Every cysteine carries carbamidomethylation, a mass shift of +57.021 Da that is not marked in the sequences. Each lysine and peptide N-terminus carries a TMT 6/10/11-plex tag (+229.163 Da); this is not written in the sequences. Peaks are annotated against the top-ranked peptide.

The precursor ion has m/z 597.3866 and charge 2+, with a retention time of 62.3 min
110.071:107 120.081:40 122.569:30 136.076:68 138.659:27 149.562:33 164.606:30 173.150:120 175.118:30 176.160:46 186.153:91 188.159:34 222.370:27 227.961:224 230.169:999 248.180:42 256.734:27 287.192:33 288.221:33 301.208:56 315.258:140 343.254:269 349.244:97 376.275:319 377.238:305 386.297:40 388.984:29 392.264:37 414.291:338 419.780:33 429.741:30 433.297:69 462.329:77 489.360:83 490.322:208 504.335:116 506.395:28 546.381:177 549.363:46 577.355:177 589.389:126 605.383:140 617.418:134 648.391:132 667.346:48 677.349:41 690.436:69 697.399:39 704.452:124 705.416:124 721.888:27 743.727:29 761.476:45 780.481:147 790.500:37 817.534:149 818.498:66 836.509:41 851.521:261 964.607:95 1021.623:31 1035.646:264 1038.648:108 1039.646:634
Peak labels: 376.28 = y1+ +K, 433.30 = y2+ +G, 504.34 = y3+ +A, 605.38 = y4+ +T, 704.45 = y5+ +V, 817.53 = y6+ +I, 377.24 = b1+ +F, 490.32 = b2+ +I, 589.39 = b3+ +V, 690.44 = b4+ +T, 761.48 = b5+ +A, 818.50 = b6+ +G, 349.24 = a1+, 462.33 = a2+, 790.50 = a6+, 120.08 = immonium F, 230.17 = intact tag
Peptide matches:
  FIVTAGK - confident
PTMs: only the fixed ones | Chemical formula: C51[13C]8H98N10[15N]2O13 | Bond coverage: 6 of 6 | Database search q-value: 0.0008 | Source protein: U3 small nucleolar RNA-associated protein 18 homolog (wcd, Q9V7P1) | Protein's organism: Drosophila melanogaster | Observed mass: 1192.759 Da | Residues the ladder does not order: none

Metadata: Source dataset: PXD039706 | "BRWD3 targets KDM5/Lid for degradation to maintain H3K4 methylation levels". Source species: Drosophila melanogaster. The sample: material: embryos; time: 18-24 h after egg laying; extract: anti-HA immunoprecipitation; mixed conditions: BRWD3-HA IP and Oregon-R control IP, 3 replicates each. The sample was digested using trypsin. Spectra were recorded on Orbitrap Fusion using HCD fragmentation.